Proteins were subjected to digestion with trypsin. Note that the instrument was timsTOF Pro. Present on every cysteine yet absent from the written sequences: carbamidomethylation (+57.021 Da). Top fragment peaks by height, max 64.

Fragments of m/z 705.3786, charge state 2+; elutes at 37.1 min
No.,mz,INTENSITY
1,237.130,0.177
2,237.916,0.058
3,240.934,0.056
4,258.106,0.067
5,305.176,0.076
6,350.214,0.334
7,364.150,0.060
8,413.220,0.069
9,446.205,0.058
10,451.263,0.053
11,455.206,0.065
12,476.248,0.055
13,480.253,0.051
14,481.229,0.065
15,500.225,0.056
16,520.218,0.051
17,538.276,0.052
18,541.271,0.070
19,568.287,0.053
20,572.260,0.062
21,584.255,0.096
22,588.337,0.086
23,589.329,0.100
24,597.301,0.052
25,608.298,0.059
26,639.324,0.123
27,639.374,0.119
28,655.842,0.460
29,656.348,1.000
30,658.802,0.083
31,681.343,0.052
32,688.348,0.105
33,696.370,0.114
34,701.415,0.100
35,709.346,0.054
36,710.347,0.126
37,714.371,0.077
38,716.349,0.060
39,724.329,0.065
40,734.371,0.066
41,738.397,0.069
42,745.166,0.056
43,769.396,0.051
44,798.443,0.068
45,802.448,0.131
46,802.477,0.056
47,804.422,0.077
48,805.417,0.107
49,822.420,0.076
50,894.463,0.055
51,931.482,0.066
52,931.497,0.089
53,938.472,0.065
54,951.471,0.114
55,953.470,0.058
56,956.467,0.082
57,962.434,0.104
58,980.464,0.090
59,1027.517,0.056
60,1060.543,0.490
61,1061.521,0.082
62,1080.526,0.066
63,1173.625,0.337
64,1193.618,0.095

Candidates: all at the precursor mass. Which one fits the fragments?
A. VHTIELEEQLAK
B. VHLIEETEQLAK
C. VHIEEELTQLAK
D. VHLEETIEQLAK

Result: D, VHLEETIEQLAK.

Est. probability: 0.99
Annotation: y5 at 588.34, y6 +I at 701.42, y7 +T at 802.48, y8 +E at 931.50, y9 +E at 1060.54, y10 +L at 1173.63, y11++ +H at 655.84, b2 +VH at 237.13, b3 +L at 350.21, b5 +EE at 608.30, b6 +T at 709.35, b7 +I at 822.42, b8 +E at 951.47, b8++ at 476.25, b7-H2O at 804.42, b9-H2O at 1061.52, precursor-H2O++ at 696.37